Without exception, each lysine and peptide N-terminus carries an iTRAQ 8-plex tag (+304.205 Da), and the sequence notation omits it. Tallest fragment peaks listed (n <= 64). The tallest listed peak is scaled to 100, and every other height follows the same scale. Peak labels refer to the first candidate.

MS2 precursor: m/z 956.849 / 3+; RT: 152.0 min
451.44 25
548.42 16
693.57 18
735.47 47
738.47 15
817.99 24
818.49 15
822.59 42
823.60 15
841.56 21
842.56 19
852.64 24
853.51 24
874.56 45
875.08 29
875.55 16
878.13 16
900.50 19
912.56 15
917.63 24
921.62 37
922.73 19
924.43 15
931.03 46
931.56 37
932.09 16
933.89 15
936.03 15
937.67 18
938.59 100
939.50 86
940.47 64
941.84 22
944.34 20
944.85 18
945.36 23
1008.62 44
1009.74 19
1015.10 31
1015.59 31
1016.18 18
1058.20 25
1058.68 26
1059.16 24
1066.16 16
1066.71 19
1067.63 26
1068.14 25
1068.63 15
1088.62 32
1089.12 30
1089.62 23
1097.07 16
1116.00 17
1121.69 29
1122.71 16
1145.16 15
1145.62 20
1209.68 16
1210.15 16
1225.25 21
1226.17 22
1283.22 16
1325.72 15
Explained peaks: y1 at 451.44; y3 at 693.57; y4 at 822.59; y5 at 921.62; y6 at 1008.62; y7 at 1121.69; y16++ at 1067.63; y19++ at 1225.25; b4 at 735.47; b7 at 1066.71; b12++ at 817.99; b13++ at 874.56; b14++ at 931.03; b17++ at 1088.62; b18++ at 1145.16; b19++ at 1209.68; b16-H2O++ at 1015.10; y4 M+1 at 823.60; y5 M+1 at 922.73; y6 M+1 at 1009.74; y7 M+1 at 1122.71
Best match: DSLDPSFTHAMQLLSVEIEK
Probability: 99%
PTMs: only the fixed ones | Formula: C113[13C]14H206N30[15N]2O40S | Explained intensity: 36% | Bonds covered: 11 of 19 | Protein: KH domain-containing, RNA-binding, signal transduction-associated protein 1 (Khdrbs1, Q91V33) | Protein positions: 112-131 | Order not fixed by the main ion series: S2-D4, P5-F7, T8-Q12

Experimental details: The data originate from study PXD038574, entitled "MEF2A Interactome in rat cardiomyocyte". The sample originates from Rattus norvegicus. Experimental condition: strain: Sprague Dawley; material: primary neonatal cardiomyocytes; treatment: anti-Flag immunoprecipitation; medium: DMEM/F12 with 10% fetal bovine serum; mixed conditions: 3 Flag-MEF2A transfected and 3 non-transfected control IPs. Protein digestion was performed with trypsin. Instrument: Orbitrap Fusion, CID. MS2 resolution: low (0.5 m/z tolerance).